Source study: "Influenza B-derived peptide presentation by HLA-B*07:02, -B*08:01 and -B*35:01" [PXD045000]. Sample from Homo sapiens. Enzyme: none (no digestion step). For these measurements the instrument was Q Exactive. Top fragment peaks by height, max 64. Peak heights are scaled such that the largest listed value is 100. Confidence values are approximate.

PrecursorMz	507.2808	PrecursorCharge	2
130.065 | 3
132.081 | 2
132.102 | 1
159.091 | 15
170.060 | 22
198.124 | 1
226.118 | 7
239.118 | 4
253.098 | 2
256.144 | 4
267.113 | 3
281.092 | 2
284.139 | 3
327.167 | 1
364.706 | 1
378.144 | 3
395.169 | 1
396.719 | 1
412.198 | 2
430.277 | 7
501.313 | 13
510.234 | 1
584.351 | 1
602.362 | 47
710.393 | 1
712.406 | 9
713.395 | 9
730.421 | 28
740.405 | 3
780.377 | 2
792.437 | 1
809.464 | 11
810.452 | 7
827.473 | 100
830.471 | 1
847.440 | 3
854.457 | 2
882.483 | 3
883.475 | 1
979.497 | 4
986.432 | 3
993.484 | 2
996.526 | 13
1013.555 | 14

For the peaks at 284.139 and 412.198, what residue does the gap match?
Difference 128.059, in line with glutamine (Q) (residue mass 128.059).

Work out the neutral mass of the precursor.
From (m/z − 1.00728) × 2 we get 1012.547 Da.

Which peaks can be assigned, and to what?
* 430.277 = y4
* 501.313 = y5
* 602.362 = y6
* 730.421 = y7
* 827.473 = y8
* 284.139 = b2
* 412.198 = b3
* 584.351 = y6-H2O
* 712.406 = y7-H2O
* 713.395 = y7-NH3
* 809.464 = y8-H2O
* 810.452 = y8-NH3
* 395.169 = b3-NH3
* 780.377 = b7-NH3
* 256.144 = a2
* 1013.555 = precursor
* 198.124 = internal-PQ-CO
* 226.118 = internal-PQ
* 327.167 = internal-PQT
* 159.091 = imm W

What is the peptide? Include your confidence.
WPQTAGRVV
Confidence: high

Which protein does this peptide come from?
Small ribosomal subunit protein uS11m (MRPS11, P82912), residues 17 to 25.

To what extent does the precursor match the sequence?
The theoretical value, m/z 507.2800, yields a relative error of +1.6 ppm.

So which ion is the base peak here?
You are looking at y8 at m/z 827.473, which corresponds to the last 8 residues (PQTAGRVV), charge 1+.